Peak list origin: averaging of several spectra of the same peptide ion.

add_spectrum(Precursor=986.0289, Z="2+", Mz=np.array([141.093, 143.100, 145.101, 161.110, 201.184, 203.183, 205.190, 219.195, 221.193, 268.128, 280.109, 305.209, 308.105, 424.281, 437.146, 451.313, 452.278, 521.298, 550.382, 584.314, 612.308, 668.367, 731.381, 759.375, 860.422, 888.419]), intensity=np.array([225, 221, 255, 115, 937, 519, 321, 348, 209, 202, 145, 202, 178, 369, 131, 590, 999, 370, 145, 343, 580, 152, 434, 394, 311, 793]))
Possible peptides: {"[+304.2054]-FC[+57.0215]FEPTSFTVK[+304.2054]": 0.99}
Modified residues: an iTRAQ 8-plex tag on the N-terminus, carbamidomethylation on C2 and an iTRAQ 8-plex tag on K11; Cleavages seen: 6 of 10; Residues the ladder does not order: P5-T9
Annotation:
452.278	b1
888.419	b4
451.313	y1
612.308	b2
731.381	a3
759.375	b3
424.281	a1
584.314	a2
860.422	a4
305.209	cleaved tag
308.105	internal C[+57.0215]F
280.109	internal C[+57.0215]F-CO
550.382	y2
437.146	internal C[+57.0215]FE

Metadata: The sample analysed here came from Arabidopsis thaliana. Which fragmentation method? HCD.